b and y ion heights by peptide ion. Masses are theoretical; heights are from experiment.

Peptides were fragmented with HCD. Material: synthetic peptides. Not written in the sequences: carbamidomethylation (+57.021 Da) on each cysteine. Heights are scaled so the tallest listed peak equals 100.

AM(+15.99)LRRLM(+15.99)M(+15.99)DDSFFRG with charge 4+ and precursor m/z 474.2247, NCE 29
<peaks>
- 219.080 | 7 <b2+>
- 232.140 | 5 <y2+>
- 263.642 | 5 <y4++>
- 302.167 | 5 <b7+++>
- 379.209 | 100 <y3+>
- 389.521 | 9 <b9+++>
- 427.863 | 4 <b10+++>
- 452.746 | 8 <b7++>
- 456.874 | 4 <b11+++>
- 488.265 | 5 <b4+>
- 526.277 | 42 <y4+>
- 583.778 | 14 <b9++>
- 613.309 | 23 <y5+>
- 641.291 | 26 <b10++>
- 684.807 | 20 <b11++>
- 728.336 | 11 <y6+>
</peaks>

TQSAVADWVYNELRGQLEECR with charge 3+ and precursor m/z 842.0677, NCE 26
<peaks>
- 175.119 | 3 <y1+>
- 230.114 | 22 <b2+>
- 317.146 | 5 <b3+>
- 335.150 | 1 <y2+>
- 388.183 | 4 <b4+>
- 464.192 | 1 <y3+>
- 487.251 | 3 <b5+>
- 580.796 | 1 <y9++>
- 645.317 | 1 <y10++>
- 702.338 | 1 <y11++>
- 783.870 | 7 <y12++>
- 833.404 | 10 <y13++>
- 891.399 | 1 <y7+>
- 926.444 | 15 <y14++>
- 983.957 | 21 <y15++>
- 1019.476 | 61 <y16++>
- 1069.010 | 28 <y17++>
- 1104.529 | 22 <y18++>
- 1148.045 | 100 <y19++>
</peaks>

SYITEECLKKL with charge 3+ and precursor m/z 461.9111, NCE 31
<peaks>
- 132.102 | 22 <y1+>
- 251.103 | 62 <b2+>
- 260.197 | 46 <y2+>
- 388.292 | 27 <y3+>
- 460.250 | 16 <y7++>
- 501.376 | 14 <y4+>
- 510.773 | 100 <y8++>
- 567.315 | 50 <y9++>
- 661.407 | 25 <y5+>
- 790.449 | 57 <y6+>
- 919.492 | 53 <y7+>
- 1020.539 | 68 <y8+>
</peaks>

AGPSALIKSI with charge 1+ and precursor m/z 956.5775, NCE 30
<peaks>
- 313.151 | 7 <b4+>
- 347.229 | 21 <y3+>
- 384.188 | 28 <b5+>
- 460.313 | 16 <y4+>
- 497.272 | 100 <b6+>
- 610.356 | 41 <b7+>
- 644.434 | 3 <y6+>
- 738.451 | 10 <b8+>
- 825.483 | 25 <b9+>
- 828.519 | 5 <y8+>
</peaks>

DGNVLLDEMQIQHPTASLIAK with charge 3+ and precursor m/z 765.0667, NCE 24
<peaks>
- 147.113 | 5 <y1+>
- 287.099 | 40 <b3+>
- 331.234 | 3 <y3+>
- 386.167 | 26 <b4+>
- 469.277 | 2 <y9++>
- 499.251 | 13 <b5+>
- 533.306 | 4 <y10++>
- 589.848 | 3 <y11++>
- 612.335 | 6 <b6+>
- 653.878 | 4 <y12++>
- 719.398 | 13 <y13++>
- 783.919 | 10 <y14++>
- 800.488 | 9 <y8+>
- 841.433 | 56 <y15++>
- 897.975 | 83 <y16++>
- 937.547 | 7 <y9+>
- 954.517 | 100 <y17++>
- 1004.051 | 12 <y18++>
- 1065.605 | 7 <y10+>
- 1178.689 | 2 <y11+>
</peaks>